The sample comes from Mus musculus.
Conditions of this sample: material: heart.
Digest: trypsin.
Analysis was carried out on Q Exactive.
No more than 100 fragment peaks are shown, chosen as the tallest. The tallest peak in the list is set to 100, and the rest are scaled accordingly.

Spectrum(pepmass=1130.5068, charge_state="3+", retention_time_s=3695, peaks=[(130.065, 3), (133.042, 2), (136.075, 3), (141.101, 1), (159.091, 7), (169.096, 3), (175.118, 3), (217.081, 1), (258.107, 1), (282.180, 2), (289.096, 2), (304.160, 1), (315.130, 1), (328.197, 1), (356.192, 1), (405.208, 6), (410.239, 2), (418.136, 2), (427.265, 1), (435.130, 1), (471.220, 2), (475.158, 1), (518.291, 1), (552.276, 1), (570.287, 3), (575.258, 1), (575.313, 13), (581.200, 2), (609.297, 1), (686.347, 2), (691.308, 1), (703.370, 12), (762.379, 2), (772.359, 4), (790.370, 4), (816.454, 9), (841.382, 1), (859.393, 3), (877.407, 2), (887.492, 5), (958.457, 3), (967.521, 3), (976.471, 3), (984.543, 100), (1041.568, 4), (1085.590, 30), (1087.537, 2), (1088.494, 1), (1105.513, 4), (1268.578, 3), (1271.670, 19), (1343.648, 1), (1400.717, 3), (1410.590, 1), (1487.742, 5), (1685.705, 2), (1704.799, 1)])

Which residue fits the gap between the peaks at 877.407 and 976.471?
The interval measures 99.064 and matches valine (V), residue mass 99.068.

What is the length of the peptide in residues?
Residues: 31.

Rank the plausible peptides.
{"VGAGGLDGYSVEYC[+57.0215]QEGC[+57.0215]SEWTPALQGLTER": "near certain, 99%"}

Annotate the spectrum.
984.543 is y(9), 1085.590 is y(10), 1271.670 is y(11), 575.313 is y(5), 703.370 is y(6), 816.454 is y(7), 159.091 is immonium W, 405.208 is y(3), 887.492 is y(8), 1487.742 is y(13), 772.359 is b(9)-H2O, 790.370 is b(9), 1105.513 is b(12), 169.096 is int PA, 175.118 is y(1), 859.393 is b(10)-H2O, 1268.578 is b(13), 967.521 is y(9)-NH3, 976.471 is b(11), 958.457 is b(11)-H2O, 570.287 is b(7), 1400.717 is y(12), 136.075 is immonium Y, 410.239 is int PALQ, 289.096 is int C[+57.0215]Q, 133.042 is immonium C(cam), 1685.705 is b(16), 762.379 is a(9), 877.407 is b(10), 282.180 is int PAL, 581.200 is int EYC[+57.0215]Q, 686.347 is y(6)-NH3, 418.136 is int C[+57.0215]QE, 518.291 is y(4), 141.101 is int PA-CO, 1704.799 is y(15), 304.160 is y(2), 258.107 is int QE, 475.158 is int C[+57.0215]QEG, 609.297 is b(8)-H2O, 315.130 is int QEG, 552.276 is b(7)-H2O, 217.081 is int SE

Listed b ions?
b7, b9, b10, b11, b12, b13 and b16.

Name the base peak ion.
What appears at m/z 984.543 is y(9), namely the last 9 residues (PALQGLTER), charge 1+.